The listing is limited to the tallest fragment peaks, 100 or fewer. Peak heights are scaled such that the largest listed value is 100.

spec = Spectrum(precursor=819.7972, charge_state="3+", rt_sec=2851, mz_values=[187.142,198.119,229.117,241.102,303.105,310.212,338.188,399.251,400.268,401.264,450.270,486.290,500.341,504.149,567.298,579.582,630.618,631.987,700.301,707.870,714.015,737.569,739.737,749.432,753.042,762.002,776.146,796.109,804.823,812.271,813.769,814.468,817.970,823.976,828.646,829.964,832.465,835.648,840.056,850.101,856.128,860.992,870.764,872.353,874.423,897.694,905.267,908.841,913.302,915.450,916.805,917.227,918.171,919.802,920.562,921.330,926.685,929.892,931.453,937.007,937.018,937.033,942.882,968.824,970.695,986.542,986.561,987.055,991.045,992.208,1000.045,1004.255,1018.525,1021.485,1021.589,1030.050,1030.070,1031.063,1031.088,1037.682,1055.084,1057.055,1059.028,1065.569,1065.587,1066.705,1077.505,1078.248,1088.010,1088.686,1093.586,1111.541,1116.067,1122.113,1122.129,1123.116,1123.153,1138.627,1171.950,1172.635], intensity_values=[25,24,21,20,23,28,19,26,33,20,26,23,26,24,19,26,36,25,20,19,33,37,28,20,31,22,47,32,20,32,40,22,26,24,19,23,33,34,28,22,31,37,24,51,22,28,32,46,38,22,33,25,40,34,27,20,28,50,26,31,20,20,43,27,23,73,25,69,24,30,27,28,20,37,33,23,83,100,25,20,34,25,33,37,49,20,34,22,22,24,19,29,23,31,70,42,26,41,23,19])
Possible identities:
- LTLASVNTDFAFSLYKKLALKN - probable, 90%
Theoretical neutral mass: 2456.3679 Da; Taxon: Mus musculus; Order not fixed by the main ion series: L1-T2, N7-N22
Assigned peaks: 1030.070: y18++, 986.542: y17++, 1122.129: y20++, 1065.587: y19++, 310.212: b3-H2O, 187.142: a2, 486.290: b5, 937.018: y16++

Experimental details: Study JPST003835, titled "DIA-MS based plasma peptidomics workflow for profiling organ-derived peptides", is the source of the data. The sample was sourced from Mus musculus. Sample details: material: plasma; extract: endogenous peptide extract. Was there a digestion step? No, the peptides were measured without protease treatment. Instrument of acquisition: timsTOF HT.